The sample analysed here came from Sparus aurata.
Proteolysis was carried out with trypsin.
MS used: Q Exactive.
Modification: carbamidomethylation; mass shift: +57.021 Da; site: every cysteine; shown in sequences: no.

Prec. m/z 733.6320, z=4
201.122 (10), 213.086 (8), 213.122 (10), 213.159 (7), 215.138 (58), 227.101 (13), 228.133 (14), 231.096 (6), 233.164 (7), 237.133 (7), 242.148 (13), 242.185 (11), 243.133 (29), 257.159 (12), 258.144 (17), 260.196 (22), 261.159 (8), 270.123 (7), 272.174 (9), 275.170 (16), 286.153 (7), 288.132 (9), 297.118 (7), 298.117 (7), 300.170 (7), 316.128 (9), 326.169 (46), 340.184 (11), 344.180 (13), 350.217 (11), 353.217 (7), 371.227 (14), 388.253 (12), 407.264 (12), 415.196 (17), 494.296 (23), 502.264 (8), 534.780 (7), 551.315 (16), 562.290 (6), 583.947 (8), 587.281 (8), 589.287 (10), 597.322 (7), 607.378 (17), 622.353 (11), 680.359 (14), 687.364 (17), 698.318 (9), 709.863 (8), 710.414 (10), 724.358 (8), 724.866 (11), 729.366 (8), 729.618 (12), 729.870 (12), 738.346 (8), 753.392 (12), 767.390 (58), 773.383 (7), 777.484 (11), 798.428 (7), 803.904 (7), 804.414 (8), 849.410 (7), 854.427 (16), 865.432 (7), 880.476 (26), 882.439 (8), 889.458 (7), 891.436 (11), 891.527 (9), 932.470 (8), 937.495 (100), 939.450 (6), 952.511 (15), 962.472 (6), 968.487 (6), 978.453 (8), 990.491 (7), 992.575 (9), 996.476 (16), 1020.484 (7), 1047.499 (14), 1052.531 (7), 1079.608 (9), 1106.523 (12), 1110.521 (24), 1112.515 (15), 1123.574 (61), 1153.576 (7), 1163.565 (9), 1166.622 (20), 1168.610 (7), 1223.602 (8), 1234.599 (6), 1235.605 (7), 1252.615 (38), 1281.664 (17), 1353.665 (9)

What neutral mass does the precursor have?
2930.499 Da; that is (m/z − 1.00728) times 4.

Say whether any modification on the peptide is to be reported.
No, nothing to report.

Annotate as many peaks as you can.
260.196 y2, 407.264 y3, 494.296 y4, 607.378 y5, 777.484 y7, 891.527 y8, 992.575 y9, 1079.608 y10, 1281.664 y12, 709.863 y13²⁺, 803.904 y15²⁺, 932.470 y18²⁺, 1047.499 y20²⁺, 854.427 y24³⁺, 242.185 b2, 371.227 b3, 597.322 b5, 534.780 b9²⁺, 589.287 b16³⁺, 1106.523 b21²⁺, 891.436 b25³⁺, 1223.602 y23-H2O²⁺, 353.217 b3-H2O, 729.366 prec-NH3⁴⁺, 258.144 int SAV, 340.184 int IEP, 729.618 prec-NH3⁴⁺ M+1, 729.870 prec-NH3⁴⁺ M+2

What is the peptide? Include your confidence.
KIEPELKDDSAVTSHDSSTNGLISFLK
P(correct): 99%
Other candidates: none

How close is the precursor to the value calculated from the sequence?
From the calculated m/z, 733.6291, an error of +4.0 ppm follows.